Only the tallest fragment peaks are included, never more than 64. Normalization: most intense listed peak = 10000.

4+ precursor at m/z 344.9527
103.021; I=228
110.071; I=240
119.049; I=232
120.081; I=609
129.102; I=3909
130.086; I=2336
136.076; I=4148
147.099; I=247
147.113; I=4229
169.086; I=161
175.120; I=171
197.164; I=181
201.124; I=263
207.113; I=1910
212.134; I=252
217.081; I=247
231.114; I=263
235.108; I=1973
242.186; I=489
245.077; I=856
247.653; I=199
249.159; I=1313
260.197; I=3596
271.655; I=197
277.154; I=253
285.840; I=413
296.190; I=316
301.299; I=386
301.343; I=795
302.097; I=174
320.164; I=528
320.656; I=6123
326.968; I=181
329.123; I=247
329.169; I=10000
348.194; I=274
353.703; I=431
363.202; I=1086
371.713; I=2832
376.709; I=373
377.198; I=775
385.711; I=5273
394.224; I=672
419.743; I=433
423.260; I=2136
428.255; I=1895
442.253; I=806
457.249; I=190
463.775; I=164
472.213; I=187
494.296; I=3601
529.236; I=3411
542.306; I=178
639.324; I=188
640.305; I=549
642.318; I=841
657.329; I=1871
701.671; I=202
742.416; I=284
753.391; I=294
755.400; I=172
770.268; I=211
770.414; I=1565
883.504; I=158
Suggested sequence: KGERADLIAYLK (very high)
PTMs: none
Molecular formula: C62H105N17O18
Precursor error: -0.5 ppm
Intensity explained: 76%
Source protein: Cytochrome c, somatic (Cycs, P62897)
Protein positions: 89-100
Measured neutral mass: 1375.782 Da
What each peak is: 129.10 (y1-H2O+); 130.09 (y1-NH3+); 136.08 (immonium Y); 147.11 (y1+); 207.11 (internal-AY-CO); 212.13 (y3++); 235.11 (internal-AY); 242.19 (y2-H2O+); 247.65 (y4++); 249.16 (internal-YL-CO); 260.20 (y2+); 271.66 (b5++); 277.15 (internal-YL); 320.16 (b6-H2O++); 320.66 (b6-NH3++); 329.17 (b6++); 348.19 (internal-IAY); 376.71 (b7-H2O++); 377.20 (b7-NH3++); 385.71 (b7++); 423.26 (y3+); 442.25 (b8++); 472.21 (internal-ERAD); 494.30 (y4+); 542.31 (b5+); 639.32 (b6-H2O+); 640.31 (b6-NH3+); 657.33 (b6+); 742.42 (a7+); 753.39 (b7-NH3+); 770.41 (b7+); 883.50 (b8+)

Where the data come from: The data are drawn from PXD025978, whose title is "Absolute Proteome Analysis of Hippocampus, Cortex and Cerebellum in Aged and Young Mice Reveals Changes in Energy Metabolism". The sample material stems from Mus musculus. Experimental condition: strain: C57BL/10J; extract: SDS lysate, MED FASP LysC and trypsin digest. The peptides come from proteins digested with trypsin. The peptide ions were fragmented by HCD; the mass spectrometer was Q Exactive HF.